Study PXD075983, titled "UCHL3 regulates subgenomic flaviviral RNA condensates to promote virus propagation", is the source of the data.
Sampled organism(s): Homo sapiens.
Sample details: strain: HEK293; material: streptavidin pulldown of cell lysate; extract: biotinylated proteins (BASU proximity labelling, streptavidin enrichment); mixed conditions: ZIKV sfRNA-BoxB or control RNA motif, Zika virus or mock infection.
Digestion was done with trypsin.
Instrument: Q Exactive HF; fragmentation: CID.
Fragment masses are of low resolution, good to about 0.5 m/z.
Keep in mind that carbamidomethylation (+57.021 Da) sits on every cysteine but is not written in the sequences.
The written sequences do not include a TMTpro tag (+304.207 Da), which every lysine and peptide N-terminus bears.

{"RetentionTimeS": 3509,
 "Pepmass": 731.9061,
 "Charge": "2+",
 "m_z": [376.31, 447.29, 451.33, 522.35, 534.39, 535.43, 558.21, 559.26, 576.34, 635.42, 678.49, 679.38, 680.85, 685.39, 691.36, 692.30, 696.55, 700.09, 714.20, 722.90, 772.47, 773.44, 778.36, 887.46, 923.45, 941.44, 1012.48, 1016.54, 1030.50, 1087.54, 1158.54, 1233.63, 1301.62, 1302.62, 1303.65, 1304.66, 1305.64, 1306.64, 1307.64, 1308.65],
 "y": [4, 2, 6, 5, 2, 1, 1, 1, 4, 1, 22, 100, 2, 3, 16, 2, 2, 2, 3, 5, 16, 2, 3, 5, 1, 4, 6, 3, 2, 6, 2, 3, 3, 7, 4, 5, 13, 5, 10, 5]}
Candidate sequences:
1) AAEDSYAK	99%
Monoisotopic mass: 1461.7961 Da; Share of listed intensity explained: 32%; Bond coverage: 7 of 7; Source protein: Kinetochore protein Nuf2 (NUF2, Q9BZD4); Position in protein: 440-447; Species: Homo sapiens; Measured neutral mass: 1461.798 Da; Stretches of unproven order: none
What each peak is:
m/z 376.31: b1
m/z 447.29: b2
m/z 451.33: y1
m/z 522.35: y2
m/z 576.34: b3
m/z 685.39: y3
m/z 691.36: b4
m/z 692.30: b4 isotope
m/z 722.90: precursor-H2O 2+
m/z 772.47: y4
m/z 773.44: y4 isotope
m/z 778.36: b5
m/z 887.46: y5
m/z 923.45: b6-H2O
m/z 941.44: b6
m/z 1012.48: b7
m/z 1016.54: y6
m/z 1087.54: y7